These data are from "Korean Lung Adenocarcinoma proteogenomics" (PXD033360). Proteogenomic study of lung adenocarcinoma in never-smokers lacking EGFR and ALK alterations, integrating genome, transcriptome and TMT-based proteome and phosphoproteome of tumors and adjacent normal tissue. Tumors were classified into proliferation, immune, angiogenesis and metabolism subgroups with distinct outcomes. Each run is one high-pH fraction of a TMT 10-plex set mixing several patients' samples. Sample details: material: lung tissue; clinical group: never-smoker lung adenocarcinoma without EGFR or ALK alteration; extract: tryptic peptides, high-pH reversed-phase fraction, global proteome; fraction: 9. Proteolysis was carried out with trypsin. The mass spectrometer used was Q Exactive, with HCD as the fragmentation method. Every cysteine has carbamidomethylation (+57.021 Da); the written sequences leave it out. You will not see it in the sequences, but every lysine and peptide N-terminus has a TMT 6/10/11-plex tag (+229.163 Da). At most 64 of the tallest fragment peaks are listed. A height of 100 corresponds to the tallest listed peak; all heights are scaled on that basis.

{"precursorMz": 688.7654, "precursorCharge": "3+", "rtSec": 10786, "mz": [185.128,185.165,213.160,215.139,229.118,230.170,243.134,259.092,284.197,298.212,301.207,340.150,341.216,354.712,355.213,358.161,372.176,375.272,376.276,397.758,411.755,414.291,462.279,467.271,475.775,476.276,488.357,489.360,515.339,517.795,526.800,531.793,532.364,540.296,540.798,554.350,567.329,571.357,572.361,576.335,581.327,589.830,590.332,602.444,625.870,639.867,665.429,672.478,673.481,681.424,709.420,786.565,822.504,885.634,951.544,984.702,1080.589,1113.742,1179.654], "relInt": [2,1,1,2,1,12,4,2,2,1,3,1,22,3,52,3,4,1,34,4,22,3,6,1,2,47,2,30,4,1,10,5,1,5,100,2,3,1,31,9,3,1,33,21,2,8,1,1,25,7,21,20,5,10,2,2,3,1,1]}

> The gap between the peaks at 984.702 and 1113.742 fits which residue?
Between the peaks lies a gap of 129.040, matching glutamate (E), for which the residue mass is 129.043.

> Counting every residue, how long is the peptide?
The peptide has 15 residues.

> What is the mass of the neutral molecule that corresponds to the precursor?
The value is 2063.274 Da, the product of (m/z − 1.00728) and 3.

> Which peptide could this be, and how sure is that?
ALTGHLEEVVLALLK - very strong

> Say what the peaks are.
185.128: LA internal; 185.165: VL-CO internal; 213.160: VL internal; 215.139: LT internal; 229.118: EV internal; 230.170: cleaved tag; 243.134: LE internal; 259.092: EE internal; 284.197: VLA internal; 298.212: LAL internal; 301.207: b1; 340.150: EEV-H2O internal; 355.213: b5^2+; 358.161: EEV internal; 372.176: LEE internal; 376.276: y1; 411.755: b6^2+; 414.291: b2; 467.271: b7-H2O^2+; 476.276: b7^2+; 489.360: y2; 515.339: b3; 531.793: b8-H2O^2+; 540.798: b8^2+; 554.350: b4-H2O; 572.361: b4; 581.327: b9-H2O^2+; 590.332: b9^2+; 602.444: y3; 639.867: b10^2+; 673.481: y4; 681.424: a5; 709.420: b5; 786.565: y5; 822.504: b6; 885.634: y6; 951.544: b7; 984.702: y7; 1080.589: b8; 1113.742: y8; 1179.654: b9

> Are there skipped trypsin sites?
Missed cleavages: none.

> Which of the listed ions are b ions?
b1, b2, b3, b4, b5, b6, b7, b8, b9 and b10.